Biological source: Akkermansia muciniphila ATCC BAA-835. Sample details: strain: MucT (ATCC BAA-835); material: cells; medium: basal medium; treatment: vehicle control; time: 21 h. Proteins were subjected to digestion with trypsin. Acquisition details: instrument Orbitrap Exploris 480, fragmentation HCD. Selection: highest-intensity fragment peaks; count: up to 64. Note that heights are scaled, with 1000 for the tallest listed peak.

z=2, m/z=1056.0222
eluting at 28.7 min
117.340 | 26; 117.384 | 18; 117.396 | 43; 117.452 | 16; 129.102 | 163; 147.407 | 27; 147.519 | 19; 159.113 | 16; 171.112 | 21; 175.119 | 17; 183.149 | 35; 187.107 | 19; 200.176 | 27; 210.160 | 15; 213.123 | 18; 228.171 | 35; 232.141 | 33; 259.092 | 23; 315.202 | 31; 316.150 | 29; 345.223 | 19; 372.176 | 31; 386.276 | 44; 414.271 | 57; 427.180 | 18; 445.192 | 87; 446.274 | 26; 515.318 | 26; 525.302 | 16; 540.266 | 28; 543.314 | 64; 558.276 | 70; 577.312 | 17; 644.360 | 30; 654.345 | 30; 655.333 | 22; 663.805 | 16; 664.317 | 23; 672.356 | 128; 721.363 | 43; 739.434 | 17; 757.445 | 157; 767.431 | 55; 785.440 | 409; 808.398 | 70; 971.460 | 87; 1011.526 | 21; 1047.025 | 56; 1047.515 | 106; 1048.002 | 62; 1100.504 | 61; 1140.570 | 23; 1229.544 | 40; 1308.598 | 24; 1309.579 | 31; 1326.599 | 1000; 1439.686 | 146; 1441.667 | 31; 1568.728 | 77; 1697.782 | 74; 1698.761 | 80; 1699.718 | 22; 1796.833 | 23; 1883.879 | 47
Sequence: KVSVEELPEEYSGSMTLGR (confidence 99%)
Formula: C90H147N23O33S; Theoretical neutral mass: 2110.0252 Da; Explained intensity: 83%; Organism: Akkermansia muciniphila; Residues the ladder does not order: K1-V2, G13-S14
Annotation: 1326.599 is y12 | 785.440 is b7 | 757.445 is a7 | 1439.686 is y13 | 672.356 is b6 | 1047.515 is precursor-NH3++ | 445.192 is internal SVEE | 971.460 is y9 | 1568.728 is y14 | 1697.782 is y15 | 808.398 is y8 | 543.314 is b5 | 1100.504 is y10 | 414.271 is b4 | 1047.025 is precursor-H2O++ | 767.431 is b7-H2O | 1883.879 is y17 | 386.276 is a4 | 721.363 is y7 | 1229.544 is y11 | 228.171 is b2 | 232.141 is y2 | 1309.579 is y12-NH3 | 372.176 is internal EEL | 315.202 is b3 | 644.360 is a6 | 654.345 is b6-H2O | 316.150 is internal SVE | 200.176 is a2 | 515.318 is a5 | 446.274 is y4 | 1308.598 is y12-H2O | 259.092 is internal EE | 1140.570 is b10 | 1796.833 is y16 | 655.333 is b6-NH3 | 171.112 is internal LG | 1011.526 is b9 | 345.223 is y3 | 187.107 is internal VS | 577.312 is y5 | 175.119 is y1 | 663.805 is y12++ | 525.302 is b5-H2O | 159.113 is internal VS-CO | 210.160 is b2-H2O